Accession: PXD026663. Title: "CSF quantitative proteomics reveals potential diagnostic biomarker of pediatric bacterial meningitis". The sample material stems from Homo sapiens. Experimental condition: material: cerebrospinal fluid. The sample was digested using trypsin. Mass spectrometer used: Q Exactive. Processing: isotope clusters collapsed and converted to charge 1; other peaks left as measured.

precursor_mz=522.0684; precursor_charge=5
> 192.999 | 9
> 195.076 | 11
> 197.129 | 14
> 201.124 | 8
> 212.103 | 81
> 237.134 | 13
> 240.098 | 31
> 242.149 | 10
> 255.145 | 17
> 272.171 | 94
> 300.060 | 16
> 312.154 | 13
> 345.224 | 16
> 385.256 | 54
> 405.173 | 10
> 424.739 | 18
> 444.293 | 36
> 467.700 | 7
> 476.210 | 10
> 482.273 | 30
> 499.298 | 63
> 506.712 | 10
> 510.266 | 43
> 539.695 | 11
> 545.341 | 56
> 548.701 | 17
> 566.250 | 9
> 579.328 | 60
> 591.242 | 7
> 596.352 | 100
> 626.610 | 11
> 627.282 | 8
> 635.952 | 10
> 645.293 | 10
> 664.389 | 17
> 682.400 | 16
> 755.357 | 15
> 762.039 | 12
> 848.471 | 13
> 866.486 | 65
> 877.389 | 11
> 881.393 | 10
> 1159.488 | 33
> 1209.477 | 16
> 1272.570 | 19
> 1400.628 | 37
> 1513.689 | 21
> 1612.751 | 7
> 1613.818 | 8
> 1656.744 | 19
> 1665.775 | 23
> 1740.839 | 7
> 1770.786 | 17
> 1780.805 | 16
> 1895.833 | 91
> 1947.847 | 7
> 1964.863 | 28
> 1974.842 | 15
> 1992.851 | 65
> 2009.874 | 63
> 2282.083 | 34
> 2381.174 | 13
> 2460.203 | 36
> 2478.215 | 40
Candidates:
#1 KPVDEYKDC[Carbamidomethyl]H[Carbamidomethyl]LAQVPSHTVVAR 10%
#2 KPVDEYK[Carbamidomethyl]DC[Carbamidomethyl]HLAQVPSHTVVAR 5%
#3 K[Carbamidomethyl]PVDEYKDC[Carbamidomethyl]HLAQVPSHTVVAR 5%
Localization is not certain.
Assigned peaks, assuming the first: y3 = 345.224, y4 = 444.293, y5 = 545.341, y6 = 682.400, y8 = 866.486, y19 = 2282.083, y20 = 2381.174, y21 = 2478.215, b14 = 1740.839, y6-H2O = 664.389, y8-H2O = 848.471, y8-H2O++ = 424.739, y14-H2O = 1613.818, y21-H2O = 2460.203, internal PVD = 312.154